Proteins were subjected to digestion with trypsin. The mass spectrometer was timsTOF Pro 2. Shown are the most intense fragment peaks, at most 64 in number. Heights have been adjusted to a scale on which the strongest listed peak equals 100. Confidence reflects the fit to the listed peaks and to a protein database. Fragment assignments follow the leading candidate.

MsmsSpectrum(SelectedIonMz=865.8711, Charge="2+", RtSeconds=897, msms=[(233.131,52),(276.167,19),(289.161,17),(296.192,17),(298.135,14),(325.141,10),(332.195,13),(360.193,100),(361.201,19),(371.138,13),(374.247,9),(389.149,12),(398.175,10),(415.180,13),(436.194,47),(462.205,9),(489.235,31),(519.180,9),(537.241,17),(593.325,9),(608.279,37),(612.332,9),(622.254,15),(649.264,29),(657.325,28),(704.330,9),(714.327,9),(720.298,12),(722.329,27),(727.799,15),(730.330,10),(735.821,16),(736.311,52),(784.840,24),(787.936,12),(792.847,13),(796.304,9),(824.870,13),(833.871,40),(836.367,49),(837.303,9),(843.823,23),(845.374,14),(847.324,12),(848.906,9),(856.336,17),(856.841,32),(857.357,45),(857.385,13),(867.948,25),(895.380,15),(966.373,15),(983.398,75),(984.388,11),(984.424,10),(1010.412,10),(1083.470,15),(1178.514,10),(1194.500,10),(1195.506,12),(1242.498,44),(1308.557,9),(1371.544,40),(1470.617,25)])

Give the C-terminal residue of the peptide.
R, arginine.

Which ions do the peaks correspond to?
y2 +TR (276.167), y3 +C[Carbamidomethyl] (436.194), y4 +T (537.241), y5 +A (608.279), y6 +N (722.329), y7 +N (836.367), y8 +M[Oxidation] (983.398), y10 +C[Carbamidomethyl]V (1242.498), y11 +E (1371.544), y12 +V (1470.617), y12++ (735.821), b3 +M[Oxidation]IV (360.193), b4 +E (489.235), b5 +C[Carbamidomethyl] (649.264), b7 +VM[Oxidation] (895.380), b10 +NNA (1194.500), y8-NH3 (966.373), b6-H2O (730.330), a2 (233.131), a3 (332.195), parent-CH4SO++ (833.871), parent-NH3++ (857.357), int(VEC[Carbamidomethyl]-H2O) (371.138), int(VEC[Carbamidomethyl]) (389.149), b10 13C (1195.506)

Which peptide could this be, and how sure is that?
M[Oxidation]IVEC[Carbamidomethyl]VM[Oxidation]NNATC[Carbamidomethyl]TR
Certainty: very high